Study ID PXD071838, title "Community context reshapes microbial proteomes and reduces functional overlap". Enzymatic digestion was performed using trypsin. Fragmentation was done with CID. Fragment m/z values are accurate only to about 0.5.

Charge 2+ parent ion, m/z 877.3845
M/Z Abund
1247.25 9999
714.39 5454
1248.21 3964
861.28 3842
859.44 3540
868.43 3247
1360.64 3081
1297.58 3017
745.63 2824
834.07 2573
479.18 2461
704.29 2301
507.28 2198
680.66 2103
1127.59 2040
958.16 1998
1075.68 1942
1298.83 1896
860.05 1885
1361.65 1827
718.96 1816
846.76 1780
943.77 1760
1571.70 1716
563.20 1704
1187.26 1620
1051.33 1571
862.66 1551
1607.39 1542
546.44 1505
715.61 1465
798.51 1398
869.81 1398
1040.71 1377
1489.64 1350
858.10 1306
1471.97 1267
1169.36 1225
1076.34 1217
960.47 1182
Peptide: YTEIGN[Deamidated]DVFM[Oxidation]QYEK
Reliability: 0.95
Modifications: deamidation on N6 and oxidation on M10 | Calculated monoisotopic mass: 1752.7553 Da | Precursor error: -0.5 ppm | Intensity explained: 54% | Bonds covered: 7 of 13 | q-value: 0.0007 | Protein match: Alanine--tRNA ligase (alaS, A0A1M5ZIY5) | Neutral mass: 1752.754 Da
Assigned peaks:
y10: 1247.25
y5: 714.39
y10 M+1: 1248.21
y6: 861.28
prec-H2O²⁺: 868.43
y11: 1360.64
b11-H2O: 1297.58
y12²⁺: 745.63
a4: 479.18
b4: 507.28
y8: 1075.68
y11 M+1: 1361.65
b5-H2O: 546.44
b9: 1040.71
y12: 1489.64
y7: 960.47